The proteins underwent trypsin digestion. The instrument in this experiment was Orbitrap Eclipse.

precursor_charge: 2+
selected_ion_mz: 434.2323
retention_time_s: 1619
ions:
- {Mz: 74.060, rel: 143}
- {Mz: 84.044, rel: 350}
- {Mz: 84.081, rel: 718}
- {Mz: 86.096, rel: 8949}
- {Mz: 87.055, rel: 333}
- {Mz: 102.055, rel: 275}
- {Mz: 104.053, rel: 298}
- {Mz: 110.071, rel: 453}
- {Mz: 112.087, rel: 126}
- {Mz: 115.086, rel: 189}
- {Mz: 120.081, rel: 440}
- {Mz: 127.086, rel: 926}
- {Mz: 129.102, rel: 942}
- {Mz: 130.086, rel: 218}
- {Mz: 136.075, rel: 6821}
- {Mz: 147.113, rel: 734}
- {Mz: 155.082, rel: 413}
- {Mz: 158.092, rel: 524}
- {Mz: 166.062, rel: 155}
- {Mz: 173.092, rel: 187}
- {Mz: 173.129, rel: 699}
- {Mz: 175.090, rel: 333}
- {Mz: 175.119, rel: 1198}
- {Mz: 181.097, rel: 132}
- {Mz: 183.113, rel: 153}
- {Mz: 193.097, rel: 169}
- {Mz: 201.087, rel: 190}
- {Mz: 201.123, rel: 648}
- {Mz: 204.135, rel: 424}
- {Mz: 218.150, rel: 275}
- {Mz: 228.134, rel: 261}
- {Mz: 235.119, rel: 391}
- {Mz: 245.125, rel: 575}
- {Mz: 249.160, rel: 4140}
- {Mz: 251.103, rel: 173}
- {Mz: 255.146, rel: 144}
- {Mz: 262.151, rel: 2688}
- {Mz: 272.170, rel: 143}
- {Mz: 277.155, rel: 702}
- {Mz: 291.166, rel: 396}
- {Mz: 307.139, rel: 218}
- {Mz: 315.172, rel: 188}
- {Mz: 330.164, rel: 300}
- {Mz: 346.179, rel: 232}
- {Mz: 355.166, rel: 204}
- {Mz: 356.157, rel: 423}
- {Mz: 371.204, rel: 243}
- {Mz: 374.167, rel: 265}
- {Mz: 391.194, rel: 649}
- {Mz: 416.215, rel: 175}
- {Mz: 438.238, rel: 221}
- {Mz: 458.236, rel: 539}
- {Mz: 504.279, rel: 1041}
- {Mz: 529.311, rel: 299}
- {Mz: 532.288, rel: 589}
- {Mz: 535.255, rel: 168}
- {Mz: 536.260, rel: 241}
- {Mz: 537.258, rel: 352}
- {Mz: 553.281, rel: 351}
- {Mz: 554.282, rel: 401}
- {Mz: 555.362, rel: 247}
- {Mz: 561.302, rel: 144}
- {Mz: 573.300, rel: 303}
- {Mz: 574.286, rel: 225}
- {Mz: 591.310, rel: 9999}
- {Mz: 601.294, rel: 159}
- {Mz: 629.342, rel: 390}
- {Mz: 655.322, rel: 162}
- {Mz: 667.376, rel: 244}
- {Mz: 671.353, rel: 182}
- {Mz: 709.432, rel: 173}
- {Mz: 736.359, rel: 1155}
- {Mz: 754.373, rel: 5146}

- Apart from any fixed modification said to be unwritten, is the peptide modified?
  No.

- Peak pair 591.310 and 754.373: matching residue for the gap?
  The residue matching the gap of 163.063 is tyrosine (Y), residue mass 163.063.

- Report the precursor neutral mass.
  Taking the proton mass 1.00728 off the m/z and then multiplying by 2 gives 866.450 Da.

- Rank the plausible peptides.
  IYSLESR
Confidence: 0.99

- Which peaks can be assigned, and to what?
  y1 175.12 | y2 262.15 | y3 391.19 | y4 504.28 | y5 591.31 | y6 754.37 | b2 277.16 | y1-NH3 158.09 | y2-NH3 245.13 | y3-NH3 374.17 | y5-H2O 573.30 | y5-NH3 574.29 | y6-H2O 736.36 | b3-H2O 346.18 | a2 249.16 | int. SL-CO 173.13 | int. SL-H2O 183.11 | int. SL 201.12 | int. YS 251.10 | int. SLE 330.16 | imm. E-H2O 84.04 | imm. L/I 86.10 | imm. E 102.06 | imm. R-NH3 112.09 | imm. Y 136.08

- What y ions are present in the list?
  y1, y2, y3, y4, y5 and y6.

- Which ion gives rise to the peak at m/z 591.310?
  Peak m/z 591.310 -> y5: the last 5 residues (SLESR), charge 1+.

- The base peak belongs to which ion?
  The peak at m/z 591.310 is y5: the last 5 residues (SLESR), charge 1+.